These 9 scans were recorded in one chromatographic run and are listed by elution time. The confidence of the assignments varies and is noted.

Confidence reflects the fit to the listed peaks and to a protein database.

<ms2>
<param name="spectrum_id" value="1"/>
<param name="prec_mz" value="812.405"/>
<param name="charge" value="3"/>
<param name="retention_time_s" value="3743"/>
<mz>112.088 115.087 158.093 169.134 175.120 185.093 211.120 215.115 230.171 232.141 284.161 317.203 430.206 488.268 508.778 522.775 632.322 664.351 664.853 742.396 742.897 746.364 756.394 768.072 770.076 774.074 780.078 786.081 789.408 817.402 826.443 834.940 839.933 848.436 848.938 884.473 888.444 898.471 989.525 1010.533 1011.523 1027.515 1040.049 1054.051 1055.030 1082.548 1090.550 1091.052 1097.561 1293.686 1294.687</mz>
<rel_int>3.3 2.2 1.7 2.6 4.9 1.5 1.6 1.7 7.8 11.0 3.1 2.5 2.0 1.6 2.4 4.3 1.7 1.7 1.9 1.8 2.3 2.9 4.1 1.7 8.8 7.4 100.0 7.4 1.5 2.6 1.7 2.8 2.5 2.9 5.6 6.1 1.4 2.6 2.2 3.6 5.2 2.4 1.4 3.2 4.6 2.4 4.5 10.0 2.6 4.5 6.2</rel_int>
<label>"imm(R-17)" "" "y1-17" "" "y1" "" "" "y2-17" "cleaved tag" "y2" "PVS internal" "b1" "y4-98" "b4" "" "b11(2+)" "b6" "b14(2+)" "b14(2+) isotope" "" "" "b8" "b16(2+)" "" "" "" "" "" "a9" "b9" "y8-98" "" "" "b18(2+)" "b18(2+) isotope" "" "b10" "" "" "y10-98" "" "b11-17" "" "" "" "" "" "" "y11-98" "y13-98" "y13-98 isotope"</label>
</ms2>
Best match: (+229.16)-SGGGSGGGAARPVSPSPSVLS(+79.97)EGR (confidence 90%); or (+229.16)-SGGGSGGGAARPVSPSPS(+79.97)VLSEGR (confidence 5%)

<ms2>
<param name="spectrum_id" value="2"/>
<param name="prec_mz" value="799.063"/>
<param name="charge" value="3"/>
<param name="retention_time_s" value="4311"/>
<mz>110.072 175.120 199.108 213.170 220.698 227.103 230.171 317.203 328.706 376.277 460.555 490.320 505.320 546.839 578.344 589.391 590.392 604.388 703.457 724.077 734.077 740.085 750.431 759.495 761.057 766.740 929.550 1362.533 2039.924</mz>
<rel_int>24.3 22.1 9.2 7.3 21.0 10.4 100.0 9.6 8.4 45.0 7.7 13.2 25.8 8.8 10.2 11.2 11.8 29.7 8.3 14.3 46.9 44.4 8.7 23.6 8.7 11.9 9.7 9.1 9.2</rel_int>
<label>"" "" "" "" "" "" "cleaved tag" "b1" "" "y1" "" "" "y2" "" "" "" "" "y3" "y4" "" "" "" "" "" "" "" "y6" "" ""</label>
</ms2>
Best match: (+229.16)-SSRRSSS(+79.97)ELS(+79.97)PEVVEK(+229.16) (confidence 20%); or (+229.16)-SS(+79.97)RRSSSELS(+79.97)PEVVEK(+229.16) (confidence 15%); or (+229.16)-SSRRS(+79.97)SSELS(+79.97)PEVVEK(+229.16) (confidence 15%); or (+229.16)-SSRRSS(+79.97)SELS(+79.97)PEVVEK(+229.16) (confidence 10%)

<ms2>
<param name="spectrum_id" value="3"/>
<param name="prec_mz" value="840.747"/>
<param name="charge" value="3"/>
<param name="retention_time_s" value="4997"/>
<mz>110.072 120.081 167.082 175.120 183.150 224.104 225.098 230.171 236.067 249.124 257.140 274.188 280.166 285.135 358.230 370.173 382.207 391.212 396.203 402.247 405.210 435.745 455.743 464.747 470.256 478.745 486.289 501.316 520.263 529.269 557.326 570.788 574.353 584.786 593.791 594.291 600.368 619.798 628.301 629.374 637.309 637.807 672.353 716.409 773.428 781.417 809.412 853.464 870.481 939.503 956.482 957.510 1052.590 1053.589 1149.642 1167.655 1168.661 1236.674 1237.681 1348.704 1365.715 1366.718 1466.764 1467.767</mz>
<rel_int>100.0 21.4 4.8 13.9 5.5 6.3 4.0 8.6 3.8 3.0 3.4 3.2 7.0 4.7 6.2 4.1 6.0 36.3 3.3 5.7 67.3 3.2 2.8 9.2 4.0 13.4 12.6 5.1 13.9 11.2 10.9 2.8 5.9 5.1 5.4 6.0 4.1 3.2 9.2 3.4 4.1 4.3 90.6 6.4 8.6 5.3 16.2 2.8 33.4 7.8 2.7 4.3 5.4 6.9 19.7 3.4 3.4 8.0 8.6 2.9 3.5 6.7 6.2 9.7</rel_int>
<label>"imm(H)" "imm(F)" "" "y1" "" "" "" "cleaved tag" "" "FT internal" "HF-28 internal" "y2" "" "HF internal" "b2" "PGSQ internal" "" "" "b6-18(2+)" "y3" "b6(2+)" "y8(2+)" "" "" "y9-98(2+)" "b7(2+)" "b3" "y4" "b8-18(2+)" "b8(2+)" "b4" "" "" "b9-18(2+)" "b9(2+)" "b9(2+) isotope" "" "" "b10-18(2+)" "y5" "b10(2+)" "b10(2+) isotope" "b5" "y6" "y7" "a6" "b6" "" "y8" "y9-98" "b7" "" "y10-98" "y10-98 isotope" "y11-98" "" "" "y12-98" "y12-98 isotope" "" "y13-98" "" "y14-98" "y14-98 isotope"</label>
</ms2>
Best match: (+229.16)-GAQADHFTESPLS(+79.97)PGSQVQVR (confidence 65%); or (+229.16)-GAQADHFTES(+79.97)PLSPGSQVQVR (confidence 35%)

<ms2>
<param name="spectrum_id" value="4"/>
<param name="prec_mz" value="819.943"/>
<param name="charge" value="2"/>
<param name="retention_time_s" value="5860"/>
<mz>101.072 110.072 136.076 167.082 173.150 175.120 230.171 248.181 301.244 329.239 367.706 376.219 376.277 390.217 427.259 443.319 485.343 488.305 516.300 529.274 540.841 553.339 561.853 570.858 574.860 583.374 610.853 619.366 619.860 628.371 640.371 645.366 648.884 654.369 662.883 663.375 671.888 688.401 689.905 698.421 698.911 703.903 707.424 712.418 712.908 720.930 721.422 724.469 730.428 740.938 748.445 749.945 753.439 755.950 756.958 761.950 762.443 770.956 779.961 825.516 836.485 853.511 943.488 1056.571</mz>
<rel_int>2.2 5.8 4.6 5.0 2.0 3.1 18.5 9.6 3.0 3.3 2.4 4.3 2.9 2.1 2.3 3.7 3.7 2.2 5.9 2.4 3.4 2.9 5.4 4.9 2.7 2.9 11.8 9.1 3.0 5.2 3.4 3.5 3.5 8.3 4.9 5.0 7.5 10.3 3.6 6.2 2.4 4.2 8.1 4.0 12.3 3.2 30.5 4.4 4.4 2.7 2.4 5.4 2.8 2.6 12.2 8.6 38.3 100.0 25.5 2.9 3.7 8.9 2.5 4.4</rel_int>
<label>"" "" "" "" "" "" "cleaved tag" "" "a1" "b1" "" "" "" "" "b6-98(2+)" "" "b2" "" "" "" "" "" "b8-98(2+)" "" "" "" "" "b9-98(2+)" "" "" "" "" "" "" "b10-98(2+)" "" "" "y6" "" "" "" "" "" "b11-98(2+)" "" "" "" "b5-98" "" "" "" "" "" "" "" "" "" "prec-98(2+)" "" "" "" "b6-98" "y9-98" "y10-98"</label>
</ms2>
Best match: (+229.16)-VRLGS(+79.97)EIRDSVV (confidence 98%)

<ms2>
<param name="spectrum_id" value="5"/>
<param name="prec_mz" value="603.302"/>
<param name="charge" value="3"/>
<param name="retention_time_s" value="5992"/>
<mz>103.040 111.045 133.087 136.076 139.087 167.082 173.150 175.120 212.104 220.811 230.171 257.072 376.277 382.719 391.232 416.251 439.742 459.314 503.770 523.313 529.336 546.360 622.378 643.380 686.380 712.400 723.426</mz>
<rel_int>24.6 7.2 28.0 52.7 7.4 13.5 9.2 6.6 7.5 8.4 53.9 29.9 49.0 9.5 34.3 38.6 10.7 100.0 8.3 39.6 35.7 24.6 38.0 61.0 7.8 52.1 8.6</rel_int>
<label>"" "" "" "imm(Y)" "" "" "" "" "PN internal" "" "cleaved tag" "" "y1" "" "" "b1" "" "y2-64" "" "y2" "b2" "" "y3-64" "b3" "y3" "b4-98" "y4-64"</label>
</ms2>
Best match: (+229.16)-WLNS(+79.97)PNTYM(+15.99)K(+229.16) (confidence 95%)

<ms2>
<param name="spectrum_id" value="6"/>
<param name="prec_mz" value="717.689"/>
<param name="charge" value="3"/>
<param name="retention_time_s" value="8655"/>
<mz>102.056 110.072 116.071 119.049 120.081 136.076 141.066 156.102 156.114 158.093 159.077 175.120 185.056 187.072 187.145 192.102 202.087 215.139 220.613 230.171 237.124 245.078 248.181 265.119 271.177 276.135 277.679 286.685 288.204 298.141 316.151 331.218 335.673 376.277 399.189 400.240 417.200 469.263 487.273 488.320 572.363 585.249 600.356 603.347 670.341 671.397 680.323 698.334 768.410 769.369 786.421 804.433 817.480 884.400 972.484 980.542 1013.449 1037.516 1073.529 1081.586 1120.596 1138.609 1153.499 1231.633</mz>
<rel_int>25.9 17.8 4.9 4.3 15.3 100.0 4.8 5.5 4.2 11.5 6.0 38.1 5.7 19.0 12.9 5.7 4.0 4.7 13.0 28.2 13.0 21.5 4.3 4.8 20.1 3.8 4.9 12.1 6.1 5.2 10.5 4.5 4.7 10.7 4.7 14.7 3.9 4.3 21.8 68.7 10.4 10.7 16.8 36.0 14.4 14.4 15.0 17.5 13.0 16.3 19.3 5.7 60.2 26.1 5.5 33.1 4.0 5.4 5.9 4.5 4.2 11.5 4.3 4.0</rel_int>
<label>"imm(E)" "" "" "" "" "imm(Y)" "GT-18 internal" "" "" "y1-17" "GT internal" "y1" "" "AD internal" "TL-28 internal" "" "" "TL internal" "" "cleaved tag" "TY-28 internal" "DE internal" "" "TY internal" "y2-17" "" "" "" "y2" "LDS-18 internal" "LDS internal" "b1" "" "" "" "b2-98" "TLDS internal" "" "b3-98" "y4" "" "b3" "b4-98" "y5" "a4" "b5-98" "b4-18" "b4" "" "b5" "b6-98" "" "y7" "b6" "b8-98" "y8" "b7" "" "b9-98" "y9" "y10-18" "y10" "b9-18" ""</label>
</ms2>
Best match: (+229.16)-TS(+79.97)SIADEGTYTLDSILR (confidence 95%)

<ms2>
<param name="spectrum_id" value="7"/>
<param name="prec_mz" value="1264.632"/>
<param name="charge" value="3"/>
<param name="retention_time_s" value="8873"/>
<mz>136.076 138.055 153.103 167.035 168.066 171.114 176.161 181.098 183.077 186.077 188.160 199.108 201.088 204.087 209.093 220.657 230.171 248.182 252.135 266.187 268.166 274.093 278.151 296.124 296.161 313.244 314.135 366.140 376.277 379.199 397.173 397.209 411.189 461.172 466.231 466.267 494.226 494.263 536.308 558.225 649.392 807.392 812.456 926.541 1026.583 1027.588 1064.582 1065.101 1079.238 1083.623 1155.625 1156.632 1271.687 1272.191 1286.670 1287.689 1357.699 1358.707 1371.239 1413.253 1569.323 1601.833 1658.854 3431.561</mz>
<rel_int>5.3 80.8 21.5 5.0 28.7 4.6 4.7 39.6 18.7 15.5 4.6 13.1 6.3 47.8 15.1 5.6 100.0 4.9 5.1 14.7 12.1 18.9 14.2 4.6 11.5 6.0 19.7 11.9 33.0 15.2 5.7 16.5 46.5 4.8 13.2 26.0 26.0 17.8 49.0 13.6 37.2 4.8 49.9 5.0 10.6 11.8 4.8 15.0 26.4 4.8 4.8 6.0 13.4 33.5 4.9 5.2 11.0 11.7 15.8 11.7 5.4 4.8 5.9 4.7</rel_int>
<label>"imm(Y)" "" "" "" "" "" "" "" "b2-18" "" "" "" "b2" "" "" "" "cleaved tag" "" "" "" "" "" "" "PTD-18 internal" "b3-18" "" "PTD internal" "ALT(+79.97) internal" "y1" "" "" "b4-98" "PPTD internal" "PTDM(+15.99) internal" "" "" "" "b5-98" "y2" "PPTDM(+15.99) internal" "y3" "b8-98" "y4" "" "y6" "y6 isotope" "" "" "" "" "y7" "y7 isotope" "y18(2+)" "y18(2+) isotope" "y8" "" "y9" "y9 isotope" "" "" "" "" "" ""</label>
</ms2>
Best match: (+42.01)-SALT(+79.97)PPTDM(+15.99)PTPTTDK(+229.16)ITQAAMETIYLC(+57.02)K(+229.16) (confidence 65%); or (+42.01)-SALTPPTDM(+15.99)PT(+79.97)PTTDK(+229.16)ITQAAMETIYLC(+57.02)K(+229.16) (confidence 15%); or (+42.01)-S(+79.97)ALTPPTDM(+15.99)PTPTTDK(+229.16)ITQAAMETIYLC(+57.02)K(+229.16) (confidence 15%)

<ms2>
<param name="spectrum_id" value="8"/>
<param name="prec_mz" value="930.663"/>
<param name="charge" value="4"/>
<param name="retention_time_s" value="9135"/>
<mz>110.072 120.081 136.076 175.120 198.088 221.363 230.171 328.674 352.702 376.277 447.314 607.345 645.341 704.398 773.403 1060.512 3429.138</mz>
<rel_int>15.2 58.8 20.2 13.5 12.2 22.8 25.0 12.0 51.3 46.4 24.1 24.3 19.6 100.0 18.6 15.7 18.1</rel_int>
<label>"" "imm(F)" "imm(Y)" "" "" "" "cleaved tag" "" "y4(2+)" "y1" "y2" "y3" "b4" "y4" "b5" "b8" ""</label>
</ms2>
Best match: (+229.16)-EGTQQASEGYFSQSQEEEFAQS(+79.97)EEPC(+57.02)AK(+229.16) (confidence 30%); or (+229.16)-EGTQQASEGYFS(+79.97)QSQEEEFAQSEEPC(+57.02)AK(+229.16) (confidence 20%); or (+229.16)-EGTQQASEGYFSQS(+79.97)QEEEFAQSEEPC(+57.02)AK(+229.16) (confidence 20%); or (+229.16)-EGTQQASEGY(+79.97)FSQSQEEEFAQSEEPC(+57.02)AK(+229.16) (confidence 10%)

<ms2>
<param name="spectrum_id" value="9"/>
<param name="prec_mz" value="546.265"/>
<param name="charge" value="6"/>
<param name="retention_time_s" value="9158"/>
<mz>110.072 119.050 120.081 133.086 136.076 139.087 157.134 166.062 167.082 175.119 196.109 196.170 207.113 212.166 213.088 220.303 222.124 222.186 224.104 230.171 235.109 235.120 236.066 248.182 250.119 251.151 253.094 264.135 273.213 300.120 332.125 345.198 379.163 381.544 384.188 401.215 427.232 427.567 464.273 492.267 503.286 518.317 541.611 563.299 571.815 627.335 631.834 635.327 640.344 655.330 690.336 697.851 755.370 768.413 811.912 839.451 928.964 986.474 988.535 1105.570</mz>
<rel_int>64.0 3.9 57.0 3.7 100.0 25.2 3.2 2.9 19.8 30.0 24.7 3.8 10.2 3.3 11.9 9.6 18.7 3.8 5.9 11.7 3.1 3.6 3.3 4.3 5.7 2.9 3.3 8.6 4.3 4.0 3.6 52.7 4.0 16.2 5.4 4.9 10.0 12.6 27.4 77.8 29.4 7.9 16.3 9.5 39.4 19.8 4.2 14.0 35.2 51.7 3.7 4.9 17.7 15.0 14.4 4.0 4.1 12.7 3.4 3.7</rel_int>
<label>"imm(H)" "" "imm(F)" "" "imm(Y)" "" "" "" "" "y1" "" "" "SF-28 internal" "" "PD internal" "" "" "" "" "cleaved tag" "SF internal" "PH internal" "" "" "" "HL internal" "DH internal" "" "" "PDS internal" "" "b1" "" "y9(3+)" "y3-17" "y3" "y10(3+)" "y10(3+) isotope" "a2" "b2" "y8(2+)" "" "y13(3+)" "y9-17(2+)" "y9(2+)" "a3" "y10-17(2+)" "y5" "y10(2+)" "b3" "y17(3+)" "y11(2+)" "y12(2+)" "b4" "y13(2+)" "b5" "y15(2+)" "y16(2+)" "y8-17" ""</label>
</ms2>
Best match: (+229.16)-DFYLATS(+79.97)PPDSFLDDHHLTRPHPER (confidence 80%); or (+229.16)-DFYLAT(+79.97)SPPDSFLDDHHLTRPHPER (confidence 20%)

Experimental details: The sample was prepared from Mus musculus. Sample details: method: TMT labelled, phosphopeptide enrichment, LC-MS/MS. Enzyme used for proteolysis: trypsin. Fragmentation was done with HCD.